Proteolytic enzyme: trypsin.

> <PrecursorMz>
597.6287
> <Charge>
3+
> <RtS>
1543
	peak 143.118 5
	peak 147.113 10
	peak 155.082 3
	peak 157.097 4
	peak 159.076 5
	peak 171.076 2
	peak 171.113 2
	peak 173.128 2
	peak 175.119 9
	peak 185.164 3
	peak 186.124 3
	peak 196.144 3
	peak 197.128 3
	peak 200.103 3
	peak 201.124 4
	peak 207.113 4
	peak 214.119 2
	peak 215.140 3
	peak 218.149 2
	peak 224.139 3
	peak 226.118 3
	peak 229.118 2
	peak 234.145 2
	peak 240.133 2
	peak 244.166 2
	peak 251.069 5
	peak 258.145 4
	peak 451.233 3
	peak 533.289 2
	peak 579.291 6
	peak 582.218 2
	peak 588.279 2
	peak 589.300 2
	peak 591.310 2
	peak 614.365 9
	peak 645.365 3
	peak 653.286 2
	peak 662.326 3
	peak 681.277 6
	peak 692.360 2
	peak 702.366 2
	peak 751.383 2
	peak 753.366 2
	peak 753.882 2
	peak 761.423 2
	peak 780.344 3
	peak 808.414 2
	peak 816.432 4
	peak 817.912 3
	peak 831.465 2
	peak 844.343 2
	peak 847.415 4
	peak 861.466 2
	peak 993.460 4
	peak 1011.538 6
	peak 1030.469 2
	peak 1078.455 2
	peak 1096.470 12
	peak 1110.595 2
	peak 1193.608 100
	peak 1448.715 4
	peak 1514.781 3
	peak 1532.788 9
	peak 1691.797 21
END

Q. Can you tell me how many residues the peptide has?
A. It has 15 residues.

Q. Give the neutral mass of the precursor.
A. First m/z − 1.00728, then × 3: 1789.864 Da.

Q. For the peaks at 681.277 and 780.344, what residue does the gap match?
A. The gap amounts to 99.067; the matching residue is valine (V) at residue mass 99.068.

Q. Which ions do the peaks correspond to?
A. 147.113 y1; 157.097 b2; 258.145 a3; 614.365 y5; 653.286 a6; 681.277 b6; 753.366 y12++; 761.423 y6; 780.344 b7; 1011.538 y8; 1110.595 y9; 1691.797 y14

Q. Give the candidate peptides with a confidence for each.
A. VGEEEHVYSFPNKQK, probability 99%

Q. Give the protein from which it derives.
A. Paxillin (PXN, P49023), residues 111 to 125.